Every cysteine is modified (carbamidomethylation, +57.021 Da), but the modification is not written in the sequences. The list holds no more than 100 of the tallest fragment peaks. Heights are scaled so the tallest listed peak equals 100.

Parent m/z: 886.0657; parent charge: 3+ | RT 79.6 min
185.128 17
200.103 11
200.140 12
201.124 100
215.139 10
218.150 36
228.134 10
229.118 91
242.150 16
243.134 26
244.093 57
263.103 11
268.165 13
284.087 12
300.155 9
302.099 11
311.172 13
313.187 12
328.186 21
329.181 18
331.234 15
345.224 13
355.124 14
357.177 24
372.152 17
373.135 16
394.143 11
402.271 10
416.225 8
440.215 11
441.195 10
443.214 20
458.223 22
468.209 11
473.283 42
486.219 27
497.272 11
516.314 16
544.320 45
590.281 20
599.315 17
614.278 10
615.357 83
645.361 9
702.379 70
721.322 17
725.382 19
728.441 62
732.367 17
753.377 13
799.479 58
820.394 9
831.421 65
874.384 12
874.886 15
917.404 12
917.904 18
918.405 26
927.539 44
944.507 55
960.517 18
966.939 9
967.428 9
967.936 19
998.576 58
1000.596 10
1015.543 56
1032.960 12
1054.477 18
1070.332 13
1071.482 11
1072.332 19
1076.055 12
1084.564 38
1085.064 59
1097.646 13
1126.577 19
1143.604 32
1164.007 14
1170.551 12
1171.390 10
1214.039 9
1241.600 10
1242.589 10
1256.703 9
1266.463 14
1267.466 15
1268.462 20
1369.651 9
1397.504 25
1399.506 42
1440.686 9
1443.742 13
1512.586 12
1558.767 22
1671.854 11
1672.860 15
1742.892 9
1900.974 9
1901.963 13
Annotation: -
Putative IDs: not identified
Measured neutral mass: 2655.175 Da

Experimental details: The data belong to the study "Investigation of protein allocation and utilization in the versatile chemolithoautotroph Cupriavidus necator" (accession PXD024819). organism=Cupriavidus necator H16. Experimental condition: strain: H16 (DSM 428); genome: GCA_000009285.2; material: whole cells; setting: chemostat steady state; medium: minimal medium, ammonium limitation (fructose carbon source); dilution rate: 0.25 per hour. Cleavage enzyme: trypsin. Measured on Q Exactive HF (HCD).